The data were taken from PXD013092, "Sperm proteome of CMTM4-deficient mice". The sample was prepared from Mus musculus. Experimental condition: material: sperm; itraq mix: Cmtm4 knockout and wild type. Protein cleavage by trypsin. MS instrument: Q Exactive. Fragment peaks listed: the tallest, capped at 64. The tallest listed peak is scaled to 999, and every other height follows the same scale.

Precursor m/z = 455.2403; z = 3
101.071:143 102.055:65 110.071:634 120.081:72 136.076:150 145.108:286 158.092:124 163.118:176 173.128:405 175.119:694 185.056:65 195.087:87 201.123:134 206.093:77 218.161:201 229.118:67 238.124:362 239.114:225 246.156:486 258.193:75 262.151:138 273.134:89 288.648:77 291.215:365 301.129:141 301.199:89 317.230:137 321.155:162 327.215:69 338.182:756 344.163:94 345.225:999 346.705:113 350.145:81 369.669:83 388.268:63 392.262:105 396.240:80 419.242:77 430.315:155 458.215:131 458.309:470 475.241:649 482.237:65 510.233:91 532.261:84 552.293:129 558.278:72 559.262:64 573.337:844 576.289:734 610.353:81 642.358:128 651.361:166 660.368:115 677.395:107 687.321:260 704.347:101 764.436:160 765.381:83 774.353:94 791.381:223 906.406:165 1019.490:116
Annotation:
175.119: y1 +R
338.182: y2 +Y
475.241: y3 +H
238.124: y3++
576.289: y4 +T
288.648: y4++
704.347: y5 +Q
791.381: y6 +S
906.406: y7 +D
1019.490: y8 +I
246.156: b1 +(+144.10)-T
345.225: b2 +V
458.309: b3 +I
573.337: b4 +D
660.368: b5 +S
158.092: y1-NH3
321.155: y2-NH3
458.215: y3-NH3
558.278: y4-H2O
559.262: y4-NH3
687.321: y5-NH3
344.163: y5-NH3++
774.353: y6-NH3
327.215: b2-H2O
642.358: b5-H2O
218.161: a1
317.230: a2
430.315: a3
201.123: int ID-CO
229.118: int ID
239.114: int TH
273.134: int HY-CO
301.129: int HY
101.071: imm. Q
110.071: imm. H
136.076: imm. Y
145.108: cleaved tag
First choice: (+144.10)-TVIDSQTHYR [99%]
Formula: C56[13C]3H94N17[15N]O19 | Matched intensity: 77% | Cleavages seen: 9 of 9 | From protein: Transmembrane emp24 domain-containing protein 3 (Tmed3, Q78IS1) | Organism: Mus musculus | Order taken from the database: none